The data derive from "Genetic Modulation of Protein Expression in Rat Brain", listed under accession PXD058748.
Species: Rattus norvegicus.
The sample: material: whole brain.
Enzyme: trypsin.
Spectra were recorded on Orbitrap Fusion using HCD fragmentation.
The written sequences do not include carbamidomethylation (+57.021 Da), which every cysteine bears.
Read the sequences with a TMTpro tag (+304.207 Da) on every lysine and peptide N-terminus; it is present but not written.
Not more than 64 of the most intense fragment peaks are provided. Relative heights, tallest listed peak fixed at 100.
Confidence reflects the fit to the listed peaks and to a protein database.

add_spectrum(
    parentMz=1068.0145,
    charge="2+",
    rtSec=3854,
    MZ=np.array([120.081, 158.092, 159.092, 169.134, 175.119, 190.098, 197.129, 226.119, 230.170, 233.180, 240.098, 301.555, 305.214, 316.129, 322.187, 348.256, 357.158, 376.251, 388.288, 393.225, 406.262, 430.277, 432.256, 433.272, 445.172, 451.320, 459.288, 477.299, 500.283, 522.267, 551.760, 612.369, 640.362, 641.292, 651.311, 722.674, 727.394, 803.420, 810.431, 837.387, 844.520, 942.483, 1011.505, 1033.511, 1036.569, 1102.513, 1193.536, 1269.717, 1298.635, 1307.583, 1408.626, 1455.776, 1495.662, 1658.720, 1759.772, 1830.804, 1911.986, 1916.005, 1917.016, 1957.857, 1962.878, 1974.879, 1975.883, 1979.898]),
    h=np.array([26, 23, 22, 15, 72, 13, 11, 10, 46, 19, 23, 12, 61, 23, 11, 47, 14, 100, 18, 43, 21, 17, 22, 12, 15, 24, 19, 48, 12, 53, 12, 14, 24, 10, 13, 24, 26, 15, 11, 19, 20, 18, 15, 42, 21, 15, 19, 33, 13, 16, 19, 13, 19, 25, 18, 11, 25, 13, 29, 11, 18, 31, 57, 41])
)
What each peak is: 120.081 [immonium F], 158.092 [y1-NH3], 159.092 [immonium W], 169.134 [PV-CO internal], 175.119 [y1], 197.129 [PV internal], 305.214 [intact tag], 316.129 [WE internal], 322.187 [y2], 348.256 [a1], 357.158 [CPV internal], 376.251 [b1], 393.225 [y3], 445.172 [WEE internal], 459.288 [b2-H2O], 477.299 [b2], 522.267 [y4], 612.369 [a3], 640.362 [b3], 641.292 [PVWEE internal], 651.311 [y5], 727.394 [b4], 810.431 [b5-H2O], 837.387 [y6], 942.483 [b6], 1033.511 [y8], 1102.513 [b7], 1193.536 [y9], 1298.635 [b9], 1307.583 [y10], 1408.626 [y11], 1495.662 [y12], 1658.720 [y13], 1759.772 [y14]
Best hit: ATYSTNCPVWEEAFR
Estimated confidence: 99%
Modified residues: only the fixed ones
Molecular formula: C89[13C]7H140N22[15N]2O29S
Theoretical neutral mass: 2134.0114 Da
Precursor mass error: +1.4 ppm
Share of listed intensity explained: 59%
From protein: Extended synaptotagmin-1 (Esyt1, Q9Z1X1)
Observed mass: 2134.014 Da
Order not fixed by the main ion series: P8-V9